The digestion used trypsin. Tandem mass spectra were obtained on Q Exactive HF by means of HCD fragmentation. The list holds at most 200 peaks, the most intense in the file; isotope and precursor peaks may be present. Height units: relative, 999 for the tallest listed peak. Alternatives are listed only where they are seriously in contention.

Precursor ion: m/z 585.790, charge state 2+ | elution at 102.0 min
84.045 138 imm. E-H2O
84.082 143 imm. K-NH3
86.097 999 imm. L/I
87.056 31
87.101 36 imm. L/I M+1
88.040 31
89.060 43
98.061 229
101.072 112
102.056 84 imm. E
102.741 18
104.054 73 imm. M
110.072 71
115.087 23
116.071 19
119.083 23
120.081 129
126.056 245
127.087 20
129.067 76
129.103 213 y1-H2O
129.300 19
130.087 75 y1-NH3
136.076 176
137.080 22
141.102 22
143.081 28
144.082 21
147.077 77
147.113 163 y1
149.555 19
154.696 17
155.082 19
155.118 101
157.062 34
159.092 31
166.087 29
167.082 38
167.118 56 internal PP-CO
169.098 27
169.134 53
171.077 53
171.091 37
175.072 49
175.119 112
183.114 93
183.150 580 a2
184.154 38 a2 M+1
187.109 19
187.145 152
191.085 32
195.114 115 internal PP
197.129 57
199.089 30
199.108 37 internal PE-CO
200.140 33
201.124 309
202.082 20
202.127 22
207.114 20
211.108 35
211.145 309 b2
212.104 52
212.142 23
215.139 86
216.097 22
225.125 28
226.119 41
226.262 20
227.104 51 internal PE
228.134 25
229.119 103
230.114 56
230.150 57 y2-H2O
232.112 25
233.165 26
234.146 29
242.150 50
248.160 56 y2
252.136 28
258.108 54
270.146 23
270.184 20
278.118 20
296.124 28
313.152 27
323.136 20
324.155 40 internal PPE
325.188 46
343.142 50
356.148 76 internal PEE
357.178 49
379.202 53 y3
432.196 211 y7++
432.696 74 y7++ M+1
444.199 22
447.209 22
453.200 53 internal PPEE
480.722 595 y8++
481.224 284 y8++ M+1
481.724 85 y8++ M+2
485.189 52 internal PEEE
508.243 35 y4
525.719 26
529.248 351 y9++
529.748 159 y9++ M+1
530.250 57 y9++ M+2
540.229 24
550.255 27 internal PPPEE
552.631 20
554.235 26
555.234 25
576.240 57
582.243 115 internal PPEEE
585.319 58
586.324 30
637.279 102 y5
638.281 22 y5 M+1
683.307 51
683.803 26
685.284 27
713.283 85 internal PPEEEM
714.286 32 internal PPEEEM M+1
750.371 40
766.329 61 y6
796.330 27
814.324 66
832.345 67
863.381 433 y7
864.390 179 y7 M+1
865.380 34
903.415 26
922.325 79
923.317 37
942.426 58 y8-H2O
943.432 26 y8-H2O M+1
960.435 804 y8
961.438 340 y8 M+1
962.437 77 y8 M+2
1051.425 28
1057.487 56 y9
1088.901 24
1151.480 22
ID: LPPPEEEMTK (prob. 0.99)
Molecular formula: C51H83N11O18S; Bonds covered: 9 of 9; Termini: one end was not made by the enzyme